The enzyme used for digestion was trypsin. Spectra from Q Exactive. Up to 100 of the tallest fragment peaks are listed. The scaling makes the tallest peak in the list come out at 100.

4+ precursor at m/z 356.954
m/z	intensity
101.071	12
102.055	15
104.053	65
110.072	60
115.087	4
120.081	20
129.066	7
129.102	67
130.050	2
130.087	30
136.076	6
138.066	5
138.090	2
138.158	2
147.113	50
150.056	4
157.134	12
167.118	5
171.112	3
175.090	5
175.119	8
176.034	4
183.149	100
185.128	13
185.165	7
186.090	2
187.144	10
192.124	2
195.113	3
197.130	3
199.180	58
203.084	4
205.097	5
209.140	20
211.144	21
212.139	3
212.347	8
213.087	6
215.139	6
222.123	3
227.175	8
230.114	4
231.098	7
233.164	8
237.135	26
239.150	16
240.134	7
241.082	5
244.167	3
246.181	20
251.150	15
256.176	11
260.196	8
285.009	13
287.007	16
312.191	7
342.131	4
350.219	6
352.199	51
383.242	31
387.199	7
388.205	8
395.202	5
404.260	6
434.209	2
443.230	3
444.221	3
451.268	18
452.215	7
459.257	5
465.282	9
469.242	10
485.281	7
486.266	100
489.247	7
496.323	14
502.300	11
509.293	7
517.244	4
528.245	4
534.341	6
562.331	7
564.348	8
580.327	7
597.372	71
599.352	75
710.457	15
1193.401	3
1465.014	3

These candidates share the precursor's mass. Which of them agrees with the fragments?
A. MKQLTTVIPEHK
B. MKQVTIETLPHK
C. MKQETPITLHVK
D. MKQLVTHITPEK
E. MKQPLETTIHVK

Candidate C. Matched b and y ions: 4 for A, 2 for B, 10 for C, 3 for D and 7 for E.

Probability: 99%
Interpreted peaks: immonium Q at 101.071, immonium E at 102.055, immonium M at 104.053, immonium H at 110.072, y1-H2O at 129.102, y1-NH3 at 130.087, y1 at 147.113, b3-NH3^2+ at 186.090, y3^2+ at 192.124, y2 at 246.181, internal-TPI at 312.191, internal-LHV at 350.219, internal-TLH at 352.199, y3 at 383.242, b3 at 388.205, y7^2+ at 404.260, internal-TLHV at 451.268, internal-ITLH at 465.282, a4 at 489.247, y4 at 496.323, b4 at 517.244, internal-PITLH at 562.331, y5 at 597.372, y6 at 710.457